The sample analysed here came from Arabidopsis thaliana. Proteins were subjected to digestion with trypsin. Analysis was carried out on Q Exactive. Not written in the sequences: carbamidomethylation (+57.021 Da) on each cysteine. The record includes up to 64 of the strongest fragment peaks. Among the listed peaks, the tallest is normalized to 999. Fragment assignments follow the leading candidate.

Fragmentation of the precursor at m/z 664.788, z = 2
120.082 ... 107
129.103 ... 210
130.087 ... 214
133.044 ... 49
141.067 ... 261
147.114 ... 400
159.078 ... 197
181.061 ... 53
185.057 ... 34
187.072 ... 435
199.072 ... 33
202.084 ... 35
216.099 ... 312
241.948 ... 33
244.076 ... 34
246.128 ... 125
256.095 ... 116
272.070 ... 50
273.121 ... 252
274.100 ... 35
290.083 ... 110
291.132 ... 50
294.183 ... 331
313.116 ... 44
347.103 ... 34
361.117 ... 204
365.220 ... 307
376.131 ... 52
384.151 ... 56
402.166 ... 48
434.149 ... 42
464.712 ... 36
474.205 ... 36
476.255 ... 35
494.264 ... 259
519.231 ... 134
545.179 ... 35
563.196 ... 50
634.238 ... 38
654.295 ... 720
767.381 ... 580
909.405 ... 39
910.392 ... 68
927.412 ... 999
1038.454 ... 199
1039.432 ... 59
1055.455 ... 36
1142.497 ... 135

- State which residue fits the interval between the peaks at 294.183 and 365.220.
  The residue mass of alanine (A) is 71.037, which matches the gap of 71.037.

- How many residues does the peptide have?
  It contains 11 residues.

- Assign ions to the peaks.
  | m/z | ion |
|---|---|
| 147.114 | y1 +K |
| 294.183 | y2 +F |
| 365.220 | y3 +A |
| 494.264 | y4 +E |
| 654.295 | y5 +C |
| 767.381 | y6 +L |
| 927.412 | y7 +C |
| 1142.497 | y9 +SQ |
| 187.072 | b2 +AD |
| 402.166 | b4 +SQ |
| 129.103 | y1-H2O |
| 130.087 | y1-NH3 |
| 476.255 | y4-H2O |
| 909.405 | y7-H2O |
| 910.392 | y7-NH3 |
| 1038.454 | y8-NH3 |
| 519.231 | y8-H2O++ |
| 256.095 | b3-H2O |
| 384.151 | b4-H2O |
| 159.078 | a2 |
| 216.099 | int SQ |
| 272.070 | int CE-H2O |
| 290.083 | int CE |
| 361.117 | int CEA |
| 376.131 | int SQC |
| 474.205 | int LCEA |
| 563.196 | int CLCE |
| 120.082 | Imm-F |
| 133.044 | Imm-C(cam) |

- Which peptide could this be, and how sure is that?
  ADSQCLCEAFK [firm, 99%]